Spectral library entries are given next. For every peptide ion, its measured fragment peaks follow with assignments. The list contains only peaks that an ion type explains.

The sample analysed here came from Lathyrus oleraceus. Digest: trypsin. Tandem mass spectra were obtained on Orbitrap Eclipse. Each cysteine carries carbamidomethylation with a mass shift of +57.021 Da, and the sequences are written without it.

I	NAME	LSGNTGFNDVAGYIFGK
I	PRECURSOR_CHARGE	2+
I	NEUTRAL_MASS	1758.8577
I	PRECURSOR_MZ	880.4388
mass/charge	Relative intensity	Ion
120.081	15	F immonium
129.102	12	y1-H2O
136.075	10	Y immonium
147.113	10	y1
173.128	12	a2
186.124	6	y2-H2O
201.123	13	b2
204.134	55	y2
216.098	7	int NT
240.134	10	b3-H2O
259.104	11	int SGN
273.119	8	int GNT
351.203	100	y3
360.152	10	int SGNT
372.189	14	b4
455.226	11	b5-H2O
464.287	52	y4
473.236	9	b5
513.233	6	b6-NH3
627.352	16	y5
660.300	7	b7-NH3
684.373	63	y6
755.410	87	y7
854.477	37	y8
871.923	8	precursor-NH3^2
906.400	7	b9
969.504	40	y9
1083.547	76	y10
1230.618	43	y11
1287.638	95	y12
1388.684	35	y13
1559.747	7	y15
Match confidence: near certain